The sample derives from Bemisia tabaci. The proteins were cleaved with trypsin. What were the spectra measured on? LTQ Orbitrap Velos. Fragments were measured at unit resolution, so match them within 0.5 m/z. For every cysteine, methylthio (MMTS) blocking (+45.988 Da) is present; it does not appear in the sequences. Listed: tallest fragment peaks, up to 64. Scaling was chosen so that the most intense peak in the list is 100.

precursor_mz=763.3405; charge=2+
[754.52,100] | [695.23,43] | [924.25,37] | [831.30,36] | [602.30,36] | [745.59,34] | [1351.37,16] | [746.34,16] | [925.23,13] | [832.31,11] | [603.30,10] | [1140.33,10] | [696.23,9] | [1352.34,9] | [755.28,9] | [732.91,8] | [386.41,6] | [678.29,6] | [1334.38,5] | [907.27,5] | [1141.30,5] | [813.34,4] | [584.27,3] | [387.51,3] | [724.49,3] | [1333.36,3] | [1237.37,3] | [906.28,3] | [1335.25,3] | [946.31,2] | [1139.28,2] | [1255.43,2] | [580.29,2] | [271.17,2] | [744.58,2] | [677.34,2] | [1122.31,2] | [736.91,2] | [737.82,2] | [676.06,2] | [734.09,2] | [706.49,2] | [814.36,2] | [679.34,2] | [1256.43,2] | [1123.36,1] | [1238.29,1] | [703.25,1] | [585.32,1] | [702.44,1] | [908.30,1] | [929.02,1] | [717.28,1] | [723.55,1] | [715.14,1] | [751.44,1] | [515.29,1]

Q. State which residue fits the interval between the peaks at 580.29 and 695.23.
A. A difference of 114.94 is observed; it matches aspartate (D), residue mass 115.03.

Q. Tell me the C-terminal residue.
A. Arginine, written R.

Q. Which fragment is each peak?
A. p-H2O^2 (754.52) | b6 (695.23) | b9 (924.25) | y8 (831.30) | y5 (602.30) | b13 (1351.37) | b9 M+1 (925.23) | y8 M+1 (832.31) | y5 M+1 (603.30) | y11 (1140.33) | b6 M+1 (696.23) | b13 M+1 (1352.34) | b6-NH3 (678.29) | b13-NH3 (1334.38) | b9-NH3 (907.27) | y11 M+1 (1141.30) | y8-H2O (813.34) | y5-H2O (584.27) | b13-H2O (1333.36) | y12-H2O (1237.37) | b9-H2O (906.28) | b13-NH3 M+1 (1335.25) | y9 (946.31) | b11 (1139.28) | y12 (1255.43) | b5 (580.29) | b2 (271.17) | b6-NH3 M+1 (679.34) | y12 M+1 (1256.43) | y12-H2O M+1 (1238.29) | b9-NH3 M+1 (908.30)

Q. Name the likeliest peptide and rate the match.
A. NRDGHDGGDSKPDR
Reliability: near certain, 99%

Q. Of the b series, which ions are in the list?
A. b2, b5, b6, b9, b11 and b13.

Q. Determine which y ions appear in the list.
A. y5, y8, y9, y11 and y12.